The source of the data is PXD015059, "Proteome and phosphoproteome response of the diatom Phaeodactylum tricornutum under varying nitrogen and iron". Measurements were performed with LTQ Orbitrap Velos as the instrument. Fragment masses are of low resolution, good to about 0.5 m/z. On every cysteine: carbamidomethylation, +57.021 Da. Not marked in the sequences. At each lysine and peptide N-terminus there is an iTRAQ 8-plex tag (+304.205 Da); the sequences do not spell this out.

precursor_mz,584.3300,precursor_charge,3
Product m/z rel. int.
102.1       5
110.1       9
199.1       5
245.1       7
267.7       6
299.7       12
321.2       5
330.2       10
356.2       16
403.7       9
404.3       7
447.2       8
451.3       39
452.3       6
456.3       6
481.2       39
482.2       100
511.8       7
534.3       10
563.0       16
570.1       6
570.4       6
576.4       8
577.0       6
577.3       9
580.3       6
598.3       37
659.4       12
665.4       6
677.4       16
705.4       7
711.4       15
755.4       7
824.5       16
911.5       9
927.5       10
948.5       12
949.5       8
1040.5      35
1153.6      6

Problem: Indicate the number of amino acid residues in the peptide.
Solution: 9 residues.

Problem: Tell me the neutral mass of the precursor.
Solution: The expression (m/z − 1.00728) × 3 evaluates to 1749.968 Da.

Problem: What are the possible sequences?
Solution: PT(ph)QLSEIFK
Confidence in the match: 85%
Other candidates: PTQLS(ph)EIFK, 5%

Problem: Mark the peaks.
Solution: 451.3 y1 | 598.3 y2 | 1040.5 y6 or b6 | 824.5 b4 | 356.2 y3^2+ or b3^2+ | 711.4 y3 or b3 | 299.7 y2^2+ | 927.5 y5 | 403.7 b4-H2O^2+ | 911.5 b5 | 577.3 b7^2+ | 447.2 b5-H2O^2+ | 452.3 y1 isotope | 456.3 b5^2+ | 1153.6 b7 | 580.3 y2-H2O

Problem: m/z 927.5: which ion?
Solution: m/z 927.5, ion y5, the last 5 residues (SEIFK), charge 1+.

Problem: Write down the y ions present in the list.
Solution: y1, y2 and y5.

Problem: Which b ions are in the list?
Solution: b4, b5 and b7.